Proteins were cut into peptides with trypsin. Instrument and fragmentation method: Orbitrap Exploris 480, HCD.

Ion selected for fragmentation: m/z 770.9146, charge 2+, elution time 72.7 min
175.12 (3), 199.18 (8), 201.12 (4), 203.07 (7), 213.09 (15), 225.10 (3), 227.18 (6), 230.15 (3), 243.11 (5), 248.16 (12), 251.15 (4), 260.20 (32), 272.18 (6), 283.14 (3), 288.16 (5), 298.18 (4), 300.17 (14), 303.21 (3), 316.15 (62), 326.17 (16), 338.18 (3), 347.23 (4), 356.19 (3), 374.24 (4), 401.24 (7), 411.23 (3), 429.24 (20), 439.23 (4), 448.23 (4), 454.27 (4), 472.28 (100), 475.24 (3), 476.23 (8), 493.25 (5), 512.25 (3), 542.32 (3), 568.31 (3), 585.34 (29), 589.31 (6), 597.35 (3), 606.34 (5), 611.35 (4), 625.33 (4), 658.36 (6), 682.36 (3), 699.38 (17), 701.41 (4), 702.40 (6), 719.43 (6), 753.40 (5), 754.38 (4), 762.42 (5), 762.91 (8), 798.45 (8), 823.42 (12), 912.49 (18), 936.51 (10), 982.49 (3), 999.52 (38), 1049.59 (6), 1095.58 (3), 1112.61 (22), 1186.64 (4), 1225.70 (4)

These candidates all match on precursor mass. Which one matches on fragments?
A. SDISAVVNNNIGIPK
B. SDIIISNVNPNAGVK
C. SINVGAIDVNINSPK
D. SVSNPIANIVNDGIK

Answer: B

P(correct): 90%
Fragment assignments: internal-II-CO (199.18), internal-IS (201.12), b2+ (203.07), internal-II (227.18), internal-NAG (243.11), internal-PNA (283.14), a3+ (288.16), y3+ (303.21), b3+ (316.15), y4+ (374.24), a4+ (401.24), b4+ (429.24), internal-PNAGV (439.23), y9-NH3++ (448.23), b5+ (542.32), y6-NH3+ (568.31), y6+ (585.34), y7-NH3+ (682.36), y7+ (699.38), y8+ (798.45), y9+ (912.49), y10-NH3+ (982.49), y10+ (999.52), y11-NH3+ (1095.58), y11+ (1112.61), y12+ (1225.70)